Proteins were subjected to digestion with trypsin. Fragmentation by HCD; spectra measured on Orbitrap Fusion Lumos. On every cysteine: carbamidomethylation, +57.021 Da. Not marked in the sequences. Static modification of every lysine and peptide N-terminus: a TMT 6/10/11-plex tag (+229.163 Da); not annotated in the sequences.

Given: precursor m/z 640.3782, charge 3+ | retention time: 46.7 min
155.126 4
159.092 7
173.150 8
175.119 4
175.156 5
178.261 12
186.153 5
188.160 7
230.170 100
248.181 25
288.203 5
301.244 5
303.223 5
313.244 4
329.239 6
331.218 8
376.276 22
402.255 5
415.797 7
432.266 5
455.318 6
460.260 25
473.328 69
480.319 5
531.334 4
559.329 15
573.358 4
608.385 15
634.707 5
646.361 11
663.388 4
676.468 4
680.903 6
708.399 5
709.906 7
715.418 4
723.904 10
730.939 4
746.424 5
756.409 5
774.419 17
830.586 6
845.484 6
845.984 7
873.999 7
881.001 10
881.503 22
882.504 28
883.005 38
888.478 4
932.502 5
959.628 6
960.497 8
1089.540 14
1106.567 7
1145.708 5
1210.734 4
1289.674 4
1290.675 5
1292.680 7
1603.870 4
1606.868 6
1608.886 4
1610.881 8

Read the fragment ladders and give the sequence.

The precursor ion at m/z 640.3782 carries charge 3+, so its neutral mass is 1918.113 Da.

Reading from the C-terminal end, the y series starts at water plus a proton (19.018):
y1 376.276: +357.258 = K(+229.16)
y2 473.328: +97.052 = P
y3 830.586: +357.258 = K(+229.16)
y4 959.628: +129.042 = E
y5 1145.708: +186.080 = W
Difference between MH+ and the last y ion: 773.41 = unidentified residues

b series, reading in from the N-terminus, initial value a proton (1.007):
b1 331.218: +330.211 = T with the terminal +229.16
b2 460.260: +129.042 = E
b3 559.329: +99.069 = V
b4 646.361: +87.032 = S
b5 774.419: +128.058 = Q
b6 960.497: +186.078 = W
b7 1089.540: +129.043 = E
Going from the last b ion to the whole peptide (MH+ minus water): 811.57 = unidentified residues

The peptide that matches is TEVSQWEKPK, with a calculated mass of 1918.113 Da.

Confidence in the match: secure
Interpreted peaks:
| m/z | ion |
|---|---|
| 159.092 | immonium W |
| 230.170 | tag ion |
| 303.223 | a(1) |
| 331.218 | b(1) |
| 376.276 | y(1) |
| 415.797 | y(3)²⁺ |
| 432.266 | a(2) |
| 455.318 | y(2)-H2O |
| 460.260 | b(2) |
| 473.328 | y(2) |
| 480.319 | y(4)²⁺ |
| 531.334 | a(3) |
| 559.329 | b(3) |
| 573.358 | y(5)²⁺ |
| 634.707 | prec-NH3³⁺ |
| 646.361 | b(4) |
| 680.903 | y(7)²⁺ |
| 723.904 | b(8)²⁺ |
| 746.424 | a(5) |
| 756.409 | b(5)-H2O |
| 774.419 | b(5) |
| 830.586 | y(3) |
| 932.502 | a(6) |
| 959.628 | y(4) |
| 960.497 | b(6) |
| 1089.540 | b(7) |
| 1145.708 | y(5) |